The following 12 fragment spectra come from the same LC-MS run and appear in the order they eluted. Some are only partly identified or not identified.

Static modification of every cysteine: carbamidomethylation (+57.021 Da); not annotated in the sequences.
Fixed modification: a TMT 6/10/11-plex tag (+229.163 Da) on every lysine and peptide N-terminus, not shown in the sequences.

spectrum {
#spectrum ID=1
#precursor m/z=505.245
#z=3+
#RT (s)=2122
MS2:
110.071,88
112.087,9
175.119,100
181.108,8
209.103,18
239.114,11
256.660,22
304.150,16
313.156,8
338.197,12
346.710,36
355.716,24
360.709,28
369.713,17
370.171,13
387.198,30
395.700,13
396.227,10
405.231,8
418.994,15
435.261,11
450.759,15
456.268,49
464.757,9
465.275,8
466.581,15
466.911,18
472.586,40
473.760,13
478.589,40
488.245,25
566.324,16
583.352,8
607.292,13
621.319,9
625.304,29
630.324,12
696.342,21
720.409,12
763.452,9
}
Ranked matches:
1. RGS[Phospho]AHAHTPDR, 99%
Fragment assignments:
- y1 +R, 175.119
- y3 +PD, 387.198
- y4 +T, 488.245
- y5 +H, 625.304
- y5 2+, 313.156
- y6 +A, 696.342
- y3-NH3, 370.171
- y5-H2O, 607.292
- y5-H2O 2+, 304.150
- b3-H3PO4 2+, 256.660
- b4-H3PO4, 583.352
- b5-H3PO4, 720.409
- b5-H3PO4 2+, 360.709
- b6-H3PO4 2+, 396.227
- b7-H3PO4 2+, 464.757
- b10-H3PO4 2+, 621.319
- prec-H3PO4 3+, 472.586
- int. AH-CO, 181.108
- int. AH, 209.103
- int. HT, 239.114
- imm H, 110.071
- imm R-NH3, 112.087

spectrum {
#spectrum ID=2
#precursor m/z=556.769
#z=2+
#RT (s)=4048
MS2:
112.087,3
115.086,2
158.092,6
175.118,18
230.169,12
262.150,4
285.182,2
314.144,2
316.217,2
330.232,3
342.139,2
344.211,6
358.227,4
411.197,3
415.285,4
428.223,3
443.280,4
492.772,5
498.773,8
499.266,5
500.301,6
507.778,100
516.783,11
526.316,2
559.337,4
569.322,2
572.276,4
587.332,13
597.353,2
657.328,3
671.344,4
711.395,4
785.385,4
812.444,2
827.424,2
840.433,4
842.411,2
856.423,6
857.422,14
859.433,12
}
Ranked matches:
1. NVGSPS[Phospho]SR, 80%
2. NVGSPSS[Phospho]R, 10%
3. NVGS[Phospho]PSSR, 5%
Fragment assignments under the best match:
- y1 +R, 175.118
- y2 +S, 262.150
- b1 +N, 344.211
- b2 +V, 443.280
- b3 +G, 500.301
- b4 +S, 587.332
- y1-NH3, 158.092
- y4-H3PO4, 428.223
- y6-H3PO4, 572.276
- y7-H3PO4, 671.344
- b4-H2O, 569.322
- b7-H3PO4, 840.433
- a1, 316.217
- a2, 415.285
- a4, 559.337
- prec-H3PO4 2+, 507.778
- imm R-NH3, 112.087
- tag ion, 230.169

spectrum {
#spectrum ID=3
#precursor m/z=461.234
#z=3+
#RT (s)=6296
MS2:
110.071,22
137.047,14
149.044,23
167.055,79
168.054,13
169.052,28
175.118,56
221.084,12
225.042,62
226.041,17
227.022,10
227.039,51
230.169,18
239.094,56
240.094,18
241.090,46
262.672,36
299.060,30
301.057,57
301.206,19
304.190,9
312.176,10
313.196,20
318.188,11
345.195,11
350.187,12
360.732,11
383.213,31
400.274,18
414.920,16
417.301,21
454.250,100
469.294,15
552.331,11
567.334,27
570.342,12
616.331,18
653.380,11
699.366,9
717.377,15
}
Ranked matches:
1. AVS[Phospho]M[Oxidation]TLAAHR, 85%
2. AVSM[Oxidation]T[Phospho]LAAHR, 10%
Fragment assignments under the best match:
- y1 +R, 175.118
- y2 +H, 312.176
- y3 +A, 383.213
- y4 +A, 454.250
- y5 +L, 567.334
- b1 +A, 301.206
- b2 +V, 400.274
- b3-H3PO4, 469.294
- b4-H3PO4, 616.331
- b5-H3PO4, 717.377
- imm H, 110.071
- tag ion, 230.169

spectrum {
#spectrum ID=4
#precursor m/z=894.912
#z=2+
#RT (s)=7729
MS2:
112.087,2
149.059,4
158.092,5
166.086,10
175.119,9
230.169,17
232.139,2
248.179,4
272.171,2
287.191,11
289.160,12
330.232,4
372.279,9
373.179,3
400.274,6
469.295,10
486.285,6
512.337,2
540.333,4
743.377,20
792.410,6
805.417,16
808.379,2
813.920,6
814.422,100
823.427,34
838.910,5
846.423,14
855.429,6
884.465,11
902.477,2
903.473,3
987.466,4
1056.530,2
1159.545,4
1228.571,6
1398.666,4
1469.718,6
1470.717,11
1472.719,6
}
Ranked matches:
1. GLS[Phospho]ATGADGGGGVTM[Oxidation]GR, 85%
Fragment assignments:
- y1 +R, 175.119
- y2 +G, 232.139
- b1 +G, 287.191
- b2 +L, 400.274
- y1-NH3, 158.092
- y9-CH4SO, 743.377
- b3-H3PO4, 469.295
- b4-H3PO4, 540.333
- b8-H3PO4, 884.465
- a2, 372.279
- imm R-NH3, 112.087
- tag ion, 230.169

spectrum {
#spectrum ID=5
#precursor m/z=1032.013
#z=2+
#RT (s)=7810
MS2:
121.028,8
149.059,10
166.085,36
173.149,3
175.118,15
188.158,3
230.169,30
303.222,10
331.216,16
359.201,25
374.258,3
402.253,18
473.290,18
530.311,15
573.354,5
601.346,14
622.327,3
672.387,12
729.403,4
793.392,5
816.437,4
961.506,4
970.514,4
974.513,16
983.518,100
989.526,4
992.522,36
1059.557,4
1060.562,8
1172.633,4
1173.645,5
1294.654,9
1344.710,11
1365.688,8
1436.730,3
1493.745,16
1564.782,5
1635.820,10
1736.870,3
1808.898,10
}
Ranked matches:
1. TAAGAAGSTAAIGGGPPS[Phospho]PSR, 98%
Fragment assignments:
- y1 +R, 175.118
- y3 +PS, 359.201
- b1 +T, 331.216
- b2 +A, 402.253
- b3 +A, 473.290
- b4 +G, 530.311
- b5 +A, 601.346
- b6 +A, 672.387
- b7 +G, 729.403
- b8 +S, 816.437
- b11 +TAA, 1059.557
- b12 +I, 1172.633
- y6-H3PO4, 622.327
- y9-H3PO4, 793.392
- b10-H2O, 970.514
- a1, 303.222
- a2, 374.258
- a5, 573.354
- tag ion, 230.169
- b12 iso1, 1173.645

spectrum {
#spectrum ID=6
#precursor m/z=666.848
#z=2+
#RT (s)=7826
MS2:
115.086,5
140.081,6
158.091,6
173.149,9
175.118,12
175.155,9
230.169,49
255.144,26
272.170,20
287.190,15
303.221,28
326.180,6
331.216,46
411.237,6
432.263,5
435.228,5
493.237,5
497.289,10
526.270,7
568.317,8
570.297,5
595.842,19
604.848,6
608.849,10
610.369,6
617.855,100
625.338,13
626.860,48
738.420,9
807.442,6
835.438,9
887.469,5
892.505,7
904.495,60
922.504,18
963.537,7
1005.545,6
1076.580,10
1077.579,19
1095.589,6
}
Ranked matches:
1. TPS[Phospho]LGPGAAPR, 98%
Fragment assignments:
- y1 +R, 175.118
- y2 +P, 272.170
- y6, 568.317
- y7 +G, 625.338
- y8 +L, 738.420
- b1 +T, 331.216
- y1-NH3, 158.091
- y2-NH3, 255.144
- y3-NH3, 326.180
- y9-H3PO4, 807.442
- y10-H3PO4, 904.495
- b3-H3PO4, 497.289
- b4-H3PO4, 610.369
- b8-H3PO4, 892.505
- b9-H3PO4, 963.537
- a1, 303.221
- prec-H3PO4 2+, 617.855
- tag ion, 230.169

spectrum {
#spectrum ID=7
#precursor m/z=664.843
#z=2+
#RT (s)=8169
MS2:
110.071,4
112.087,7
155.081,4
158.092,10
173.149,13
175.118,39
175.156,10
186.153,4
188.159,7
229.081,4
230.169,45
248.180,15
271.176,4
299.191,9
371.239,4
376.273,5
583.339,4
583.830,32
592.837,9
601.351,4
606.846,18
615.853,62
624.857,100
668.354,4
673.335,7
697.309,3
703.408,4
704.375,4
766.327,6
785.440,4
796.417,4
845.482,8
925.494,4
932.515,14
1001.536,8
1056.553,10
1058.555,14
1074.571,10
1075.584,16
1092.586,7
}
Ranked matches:
1. S[Phospho]SAAASVASIR, 99%
Fragment assignments:
- y1 +R, 175.118
- y7, 703.408
- y9 +AA, 845.482
- y10 +S, 932.515
- b5, 697.309
- y1-NH3, 158.092
- y2-NH3, 271.176
- b6-H2O, 766.327
- b7-H3PO4, 785.440
- prec-H3PO4 2+, 615.853
- imm R-NH3, 112.087
- tag ion, 230.169

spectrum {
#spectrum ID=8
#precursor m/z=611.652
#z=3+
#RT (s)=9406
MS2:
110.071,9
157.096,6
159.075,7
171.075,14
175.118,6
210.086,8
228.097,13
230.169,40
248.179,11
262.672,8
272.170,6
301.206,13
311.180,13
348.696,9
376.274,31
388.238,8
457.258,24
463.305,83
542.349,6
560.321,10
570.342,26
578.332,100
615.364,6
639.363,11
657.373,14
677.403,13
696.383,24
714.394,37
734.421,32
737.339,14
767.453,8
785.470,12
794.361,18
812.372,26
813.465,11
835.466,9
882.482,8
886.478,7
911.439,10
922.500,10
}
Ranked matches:
1. ASS[Phospho]LSGVSTGVDSK, 95%
Fragment assignments:
- y1 +K, 376.274
- y2 +S, 463.305
- y3 +D, 578.332
- y4 +V, 677.403
- y5 +G, 734.421
- y6 +T, 835.466
- y7 +S, 922.500
- b1 +A, 301.206
- b2 +S, 388.238
- b6, 812.372
- b7 +V, 911.439
- y3-H2O, 560.321
- b3-H3PO4, 457.258
- b4-H3PO4, 570.342
- b5-H3PO4, 657.373
- b5-H2O, 737.339
- b6-H3PO4, 714.394
- b6-H2O, 794.361
- b7-H3PO4, 813.465
- int. GV, 157.096
- int. TG, 159.075
- tag ion, 230.169

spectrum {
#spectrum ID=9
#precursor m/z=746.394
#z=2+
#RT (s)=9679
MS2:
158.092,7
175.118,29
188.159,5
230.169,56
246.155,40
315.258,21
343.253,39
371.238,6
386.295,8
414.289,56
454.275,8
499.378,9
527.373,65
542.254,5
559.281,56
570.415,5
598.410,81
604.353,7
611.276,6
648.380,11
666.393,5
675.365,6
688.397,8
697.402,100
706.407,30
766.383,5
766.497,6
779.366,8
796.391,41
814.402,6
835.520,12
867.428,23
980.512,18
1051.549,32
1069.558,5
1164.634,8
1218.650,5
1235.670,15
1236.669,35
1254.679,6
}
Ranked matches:
1. LALAPAS[Phospho]PSEAR, 99%
Fragment assignments:
- y1 +R, 175.118
- y2 +A, 246.155
- y5 +PSE, 559.281
- b1 +L, 343.253
- b2 +A, 414.289
- b3 +L, 527.373
- b4 +A, 598.410
- b6 +PA, 766.497
- y1-NH3, 158.092
- y5-NH3, 542.254
- y8-H3PO4, 796.391
- y9-H3PO4, 867.428
- y10-H3PO4, 980.512
- y11-H3PO4, 1051.549
- b7-H3PO4, 835.520
- a1, 315.258
- a2, 386.295
- a3, 499.378
- a4, 570.415
- prec-H3PO4 2+, 697.402
- tag ion, 230.169

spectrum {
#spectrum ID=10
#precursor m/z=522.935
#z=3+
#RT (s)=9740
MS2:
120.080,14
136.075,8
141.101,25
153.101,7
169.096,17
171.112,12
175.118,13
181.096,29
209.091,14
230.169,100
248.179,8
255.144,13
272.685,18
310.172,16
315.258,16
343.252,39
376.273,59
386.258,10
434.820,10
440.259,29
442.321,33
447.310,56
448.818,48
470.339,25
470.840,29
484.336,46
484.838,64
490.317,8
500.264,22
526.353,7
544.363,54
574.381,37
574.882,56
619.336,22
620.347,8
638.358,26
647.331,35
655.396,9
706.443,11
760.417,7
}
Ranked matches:
1. SGGS[Phospho]FLAPTPAPR, 85%
2. S[Phospho]GGSFLAPTPAPR, 15%
Fragment assignments under the best match:
- y1 +R, 175.118
- y4 +PAP, 440.259
- y6 +PT, 638.358
- y2-NH3, 255.144
- y6-H2O, 620.347
- b4-H3PO4, 500.264
- b5-H3PO4, 647.331
- b6-H3PO4, 760.417
- imm F, 120.080
- tag ion, 230.169

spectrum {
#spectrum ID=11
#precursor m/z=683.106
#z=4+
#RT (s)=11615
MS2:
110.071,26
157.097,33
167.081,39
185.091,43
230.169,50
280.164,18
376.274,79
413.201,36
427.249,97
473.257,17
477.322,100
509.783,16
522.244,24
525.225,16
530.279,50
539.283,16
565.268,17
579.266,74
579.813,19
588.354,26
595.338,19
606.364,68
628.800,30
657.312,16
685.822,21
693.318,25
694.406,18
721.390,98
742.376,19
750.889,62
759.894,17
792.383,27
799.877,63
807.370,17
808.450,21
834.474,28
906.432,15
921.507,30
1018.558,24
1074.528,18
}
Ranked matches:
1. GAS[Phospho]PAVGGHNVGGLDIPSLDETK, 99%
Fragment assignments:
- y1 +K, 376.274
- y2 +T, 477.322
- y3 +E, 606.364
- y4 +D, 721.390
- y5 +L, 834.474
- y6 +S, 921.507
- y7 +P, 1018.558
- y7 2+, 509.783
- b3 +GAS[Phospho], 525.225
- b5 +PA, 693.318
- b6 +V, 792.383
- b8 +GG, 906.432
- b9 2+ +H, 522.244
- b10 2+ +N, 579.266
- b11 2+ +V, 628.800
- b12 2+ +G, 657.312
- b13 2+ +G, 685.822
- b15 2+ +LD, 799.877
- y3-H2O, 588.354
- b3-H3PO4, 427.249
- b5-H3PO4, 595.338
- b6-H3PO4, 694.406
- b8-H3PO4, 808.450
- b9-H3PO4 2+, 473.257
- b10-H3PO4 2+, 530.279
- b11-H3PO4 2+, 579.813
- b15-H3PO4 2+, 750.889
- int. VG, 157.097
- int. PS-H2O, 167.081
- int. PS, 185.091
- int. DIPS, 413.201
- imm H, 110.071
- tag ion, 230.169

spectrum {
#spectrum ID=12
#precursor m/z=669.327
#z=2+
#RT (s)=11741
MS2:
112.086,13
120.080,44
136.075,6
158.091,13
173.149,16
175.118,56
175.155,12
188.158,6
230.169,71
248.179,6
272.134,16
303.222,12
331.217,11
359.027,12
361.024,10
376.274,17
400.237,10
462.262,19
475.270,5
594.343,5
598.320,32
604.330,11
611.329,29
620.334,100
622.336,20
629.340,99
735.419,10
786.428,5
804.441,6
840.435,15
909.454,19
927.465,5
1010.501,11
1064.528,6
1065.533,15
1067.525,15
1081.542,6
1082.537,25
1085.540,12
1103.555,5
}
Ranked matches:
1. TSGFLS[Phospho]FNR, 90%
2. TS[Phospho]GFLSFNR, 10%
Fragment assignments under the best match:
- y1 +R, 175.118
- b1 +T, 331.217
- b3 +SG, 475.270
- b4 +F, 622.336
- b5 +L, 735.419
- y1-NH3, 158.091
- y2-NH3, 272.134
- y8-H3PO4, 909.454
- b2-H2O, 400.237
- b4-H2O, 604.330
- b6-H3PO4, 804.441
- a1, 303.222
- a4, 594.343
- prec-H3PO4 2+, 620.334
- imm R-NH3, 112.086
- imm F, 120.080
- tag ion, 230.169

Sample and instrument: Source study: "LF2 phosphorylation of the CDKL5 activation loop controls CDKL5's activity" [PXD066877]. Biological source: Chlamydomonas reinhardtii. The study asks how the kinase CDKL5 (LF5) is activated by LF2 and how its loss changes cilia in Chlamydomonas. Purified flagella from wild type and lf5 mutant cells, along with CDKL5 mutant and rescued strains, were compared by TMT-labelled proteomics and phosphoproteomics. Each run holds a TMT mix of several strains. The sample: method: TMT 6-plex, Q Exactive Plus. The digestion used trypsin. Tandem mass spectra were obtained by HCD.